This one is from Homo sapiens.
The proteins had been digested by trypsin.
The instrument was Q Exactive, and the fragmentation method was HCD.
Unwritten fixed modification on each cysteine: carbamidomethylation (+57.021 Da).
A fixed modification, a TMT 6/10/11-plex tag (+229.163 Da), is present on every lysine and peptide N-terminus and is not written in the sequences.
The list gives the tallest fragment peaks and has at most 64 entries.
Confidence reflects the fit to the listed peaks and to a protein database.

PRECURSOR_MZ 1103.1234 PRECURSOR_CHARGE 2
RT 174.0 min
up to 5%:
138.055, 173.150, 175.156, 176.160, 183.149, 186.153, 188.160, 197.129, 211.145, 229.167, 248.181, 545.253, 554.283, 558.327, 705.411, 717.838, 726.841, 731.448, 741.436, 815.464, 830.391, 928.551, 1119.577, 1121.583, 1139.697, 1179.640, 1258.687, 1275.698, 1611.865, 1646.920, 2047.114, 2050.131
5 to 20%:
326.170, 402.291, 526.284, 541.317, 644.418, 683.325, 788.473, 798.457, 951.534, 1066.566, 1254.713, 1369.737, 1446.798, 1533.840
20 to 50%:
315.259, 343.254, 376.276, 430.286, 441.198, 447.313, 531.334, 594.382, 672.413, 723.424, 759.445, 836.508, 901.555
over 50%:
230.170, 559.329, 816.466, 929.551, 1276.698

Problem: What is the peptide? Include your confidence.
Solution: LSEISGIPLDDIEFAK
Reliability: 99%
Next best: none

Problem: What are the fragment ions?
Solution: 183.15 int IP-28, 211.15 int IP, 230.17 intact tag, 315.26 a1, 326.17 int PLD, 343.25 b1, 376.28 y1, 402.29 a2, 430.29 b2, 441.20 int PLDD, 447.31 y2, 531.33 a3, 541.32 b3-18, 554.28 int PLDDI, 559.33 b3, 594.38 y3, 644.42 a4, 672.41 b4, 683.33 int PLDDIE, 705.41 y4-18, 723.42 y4, 731.45 a5, 741.44 b5-18, 759.45 b5, 788.47 a6, 798.46 b6-18, 816.47 b6, 836.51 y5, 901.56 a7, 929.55 b7, 951.53 y6, 1066.57 y7, 1139.70 b9, 1179.64 y8, 1254.71 b10, 1258.69 y9-18, 1276.70 y9, 1369.74 b11, 1446.80 y11, 1533.84 y12, 1611.87 b13, 1646.92 y13

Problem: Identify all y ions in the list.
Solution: y1, y2, y3, y4, y5, y6, y7, y8, y9, y11, y12 and y13.

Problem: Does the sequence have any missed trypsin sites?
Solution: None present.

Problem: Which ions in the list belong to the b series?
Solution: b1, b2, b3, b4, b5, b6, b7, b9, b10, b11 and b13.

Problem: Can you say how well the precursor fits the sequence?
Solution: m/z (calc) = 1103.1246; error = -1.1 ppm.